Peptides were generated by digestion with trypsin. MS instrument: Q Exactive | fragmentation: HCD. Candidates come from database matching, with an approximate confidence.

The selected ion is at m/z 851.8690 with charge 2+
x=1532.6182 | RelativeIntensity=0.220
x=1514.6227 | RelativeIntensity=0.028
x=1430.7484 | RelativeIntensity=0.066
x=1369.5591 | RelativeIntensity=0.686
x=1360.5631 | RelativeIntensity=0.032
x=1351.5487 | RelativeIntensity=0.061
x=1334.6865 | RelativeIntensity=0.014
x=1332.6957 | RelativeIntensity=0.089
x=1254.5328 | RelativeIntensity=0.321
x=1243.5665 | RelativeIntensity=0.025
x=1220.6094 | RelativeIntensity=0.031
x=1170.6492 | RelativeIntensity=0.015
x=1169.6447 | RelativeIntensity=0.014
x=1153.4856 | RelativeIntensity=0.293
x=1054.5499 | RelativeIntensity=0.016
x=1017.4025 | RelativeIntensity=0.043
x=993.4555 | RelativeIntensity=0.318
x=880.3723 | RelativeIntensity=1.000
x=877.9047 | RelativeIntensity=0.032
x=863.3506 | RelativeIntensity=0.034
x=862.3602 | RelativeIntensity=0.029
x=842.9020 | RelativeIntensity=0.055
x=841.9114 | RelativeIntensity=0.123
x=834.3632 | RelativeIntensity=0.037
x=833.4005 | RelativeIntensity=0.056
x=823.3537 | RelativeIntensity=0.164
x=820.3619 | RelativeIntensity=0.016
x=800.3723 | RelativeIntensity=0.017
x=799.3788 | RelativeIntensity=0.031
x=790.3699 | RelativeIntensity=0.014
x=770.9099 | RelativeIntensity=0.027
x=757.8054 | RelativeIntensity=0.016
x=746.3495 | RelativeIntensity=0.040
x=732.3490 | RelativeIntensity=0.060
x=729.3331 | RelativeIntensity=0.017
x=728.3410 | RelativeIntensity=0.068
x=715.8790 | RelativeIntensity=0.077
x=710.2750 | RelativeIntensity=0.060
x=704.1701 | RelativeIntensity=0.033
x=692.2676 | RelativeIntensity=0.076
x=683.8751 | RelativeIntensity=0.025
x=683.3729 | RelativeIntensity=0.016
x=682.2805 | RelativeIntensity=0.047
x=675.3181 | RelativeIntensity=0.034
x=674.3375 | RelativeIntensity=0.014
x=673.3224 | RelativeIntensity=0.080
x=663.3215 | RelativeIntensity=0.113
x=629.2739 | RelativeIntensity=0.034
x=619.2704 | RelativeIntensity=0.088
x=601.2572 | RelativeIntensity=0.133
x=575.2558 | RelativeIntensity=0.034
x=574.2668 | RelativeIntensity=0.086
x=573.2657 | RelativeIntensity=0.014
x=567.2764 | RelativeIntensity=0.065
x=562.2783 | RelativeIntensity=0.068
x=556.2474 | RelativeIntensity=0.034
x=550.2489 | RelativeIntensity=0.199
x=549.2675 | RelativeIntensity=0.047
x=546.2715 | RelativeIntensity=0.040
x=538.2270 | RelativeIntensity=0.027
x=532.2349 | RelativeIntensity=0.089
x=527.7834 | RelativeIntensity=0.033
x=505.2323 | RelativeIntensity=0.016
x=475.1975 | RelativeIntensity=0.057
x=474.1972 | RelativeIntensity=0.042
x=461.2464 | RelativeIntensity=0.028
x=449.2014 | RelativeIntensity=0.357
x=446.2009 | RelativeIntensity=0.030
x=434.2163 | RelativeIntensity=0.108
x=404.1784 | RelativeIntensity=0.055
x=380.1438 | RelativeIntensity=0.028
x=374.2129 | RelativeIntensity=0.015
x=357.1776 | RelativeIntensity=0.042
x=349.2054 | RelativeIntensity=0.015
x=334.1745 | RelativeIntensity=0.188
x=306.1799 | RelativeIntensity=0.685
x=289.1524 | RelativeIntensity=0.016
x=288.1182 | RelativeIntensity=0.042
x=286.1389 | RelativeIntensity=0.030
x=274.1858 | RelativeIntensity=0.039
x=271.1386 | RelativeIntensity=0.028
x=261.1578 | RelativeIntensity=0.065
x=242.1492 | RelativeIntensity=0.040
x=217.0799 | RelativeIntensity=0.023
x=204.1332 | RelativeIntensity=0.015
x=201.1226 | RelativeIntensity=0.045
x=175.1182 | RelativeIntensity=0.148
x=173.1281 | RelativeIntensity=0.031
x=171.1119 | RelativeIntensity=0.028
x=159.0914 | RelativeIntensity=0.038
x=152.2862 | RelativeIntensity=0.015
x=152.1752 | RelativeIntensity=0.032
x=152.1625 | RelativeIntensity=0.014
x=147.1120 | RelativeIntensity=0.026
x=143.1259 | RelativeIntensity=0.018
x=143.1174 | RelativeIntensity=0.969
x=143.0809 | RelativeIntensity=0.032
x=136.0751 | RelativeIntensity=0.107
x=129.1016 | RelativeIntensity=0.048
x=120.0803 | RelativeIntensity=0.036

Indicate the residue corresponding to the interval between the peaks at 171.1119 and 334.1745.
Observed difference: 163.0626. Matching residue: tyrosine (Y). Residue mass: 163.0633.

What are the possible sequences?
[Carbamidomethyl]-IYDTC[Carbamidomethyl]IGC[Carbamidomethyl]TQC[Carbamidomethyl]VR - fairly high

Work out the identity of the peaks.
175.12 y1 +R | 274.19 y2 +V | 434.22 y3 +C[Carbamidomethyl] | 562.28 y4 +Q | 663.32 y5 +T | 993.46 y8 +IGC[Carbamidomethyl] | 1153.49 y9 +C[Carbamidomethyl] | 1254.53 y10 +T | 1369.56 y11 +D | 1532.62 y12 +Y | 171.11 b1 +[Carbamidomethyl]-I | 334.17 b2 +Y | 449.20 b3 +D | 550.25 b4 +T | 710.28 b5 +C[Carbamidomethyl] | 823.35 b6 +I | 863.35 y7-NH3 | 1351.55 y11-H2O | 1514.62 y12-H2O | 757.81 y12-H2O^2 | 532.23 b4-H2O | 692.27 b5-H2O | 143.12 a1 | 306.18 a2 | 682.28 a5 | 217.08 int DT | 380.14 int YDT | 136.08 Y immonium